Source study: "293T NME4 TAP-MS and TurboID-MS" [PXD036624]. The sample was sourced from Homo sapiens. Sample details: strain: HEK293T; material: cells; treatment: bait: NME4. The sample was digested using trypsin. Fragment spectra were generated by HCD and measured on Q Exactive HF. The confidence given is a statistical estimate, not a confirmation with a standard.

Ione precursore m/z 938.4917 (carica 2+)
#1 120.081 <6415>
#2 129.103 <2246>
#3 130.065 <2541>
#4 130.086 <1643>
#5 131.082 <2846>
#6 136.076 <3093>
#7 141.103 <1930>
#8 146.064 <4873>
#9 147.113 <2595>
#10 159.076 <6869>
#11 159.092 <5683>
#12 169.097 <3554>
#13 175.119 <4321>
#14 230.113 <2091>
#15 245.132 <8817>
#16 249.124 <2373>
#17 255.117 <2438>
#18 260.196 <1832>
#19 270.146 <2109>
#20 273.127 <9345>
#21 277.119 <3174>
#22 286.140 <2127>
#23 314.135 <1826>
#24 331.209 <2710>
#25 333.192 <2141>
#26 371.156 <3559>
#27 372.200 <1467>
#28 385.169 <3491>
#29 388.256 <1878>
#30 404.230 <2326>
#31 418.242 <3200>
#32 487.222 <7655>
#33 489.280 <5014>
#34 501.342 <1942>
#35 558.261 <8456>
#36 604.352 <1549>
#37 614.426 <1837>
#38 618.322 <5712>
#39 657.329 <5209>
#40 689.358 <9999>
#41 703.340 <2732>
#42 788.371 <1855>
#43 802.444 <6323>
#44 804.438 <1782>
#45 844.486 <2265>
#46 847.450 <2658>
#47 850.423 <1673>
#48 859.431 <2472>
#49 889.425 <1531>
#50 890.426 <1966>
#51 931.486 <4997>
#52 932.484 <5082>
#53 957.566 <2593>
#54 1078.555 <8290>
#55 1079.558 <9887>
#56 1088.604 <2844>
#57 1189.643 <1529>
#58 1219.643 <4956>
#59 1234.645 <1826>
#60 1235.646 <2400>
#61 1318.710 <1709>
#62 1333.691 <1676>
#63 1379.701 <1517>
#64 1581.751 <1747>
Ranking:
1. (+26.02)-M(+15.99)VVDAVMMLDDLLQLK 90%
PTMs: an acetaldehyde adduct on the N-terminus and oxidation on M1; Theoretical neutral mass: 1874.9556 Da; Protein: T-complex protein 1 subunit eta (CCT7, Q99832); Residues: 178-193; Protein's organism: Homo sapiens; Residues whose order the peaks leave open: M1-V2
Peak assignments:
#1 120.081 <6415> [none]
#2 129.103 <2246> [y1-H2O]
#3 130.065 <2541> [none]
#4 130.086 <1643> [y1-NH3]
#5 131.082 <2846> [none]
#6 136.076 <3093> [none]
#7 141.103 <1930> [none]
#8 146.064 <4873> [a1]
#9 147.113 <2595> [y1]
#10 159.076 <6869> [none]
#11 159.092 <5683> [none]
#12 169.097 <3554> [none]
#13 175.119 <4321> [none]
#14 230.113 <2091> [none]
#15 245.132 <8817> [a2]
#16 249.124 <2373> [none]
#17 255.117 <2438> [b2-H2O]
#18 260.196 <1832> [y2]
#19 270.146 <2109> [none]
#20 273.127 <9345> [b2]
#21 277.119 <3174> [none]
#22 286.140 <2127> [internal VDA]
#23 314.135 <1826> [none]
#24 331.209 <2710> [none]
#25 333.192 <2141> [none]
#26 371.156 <3559> [none]
#27 372.200 <1467> [b3]
#28 385.169 <3491> [none]
#29 388.256 <1878> [y3]
#30 404.230 <2326> [none]
#31 418.242 <3200> [none]
#32 487.222 <7655> [b4]
#33 489.280 <5014> [none]
#34 501.342 <1942> [y4]
#35 558.261 <8456> [b5]
#36 604.352 <1549> [none]
#37 614.426 <1837> [y5]
#38 618.322 <5712> [none]
#39 657.329 <5209> [b6]
#40 689.358 <9999> [none]
#41 703.340 <2732> [none]
#42 788.371 <1855> [b7]
#43 802.444 <6323> [none]
#44 804.438 <1782> [none]
#45 844.486 <2265> [y7]
#46 847.450 <2658> [none]
#47 850.423 <1673> [none]
#48 859.431 <2472> [none]
#49 889.425 <1531> [none]
#50 890.426 <1966> [none]
#51 931.486 <4997> [none]
#52 932.484 <5082> [none]
#53 957.566 <2593> [y8]
#54 1078.555 <8290> [none]
#55 1079.558 <9887> [none]
#56 1088.604 <2844> [y9]
#57 1189.643 <1529> [none]
#58 1219.643 <4956> [y10]
#59 1234.645 <1826> [none]
#60 1235.646 <2400> [none]
#61 1318.710 <1709> [y11]
#62 1333.691 <1676> [none]
#63 1379.701 <1517> [none]
#64 1581.751 <1747> [none]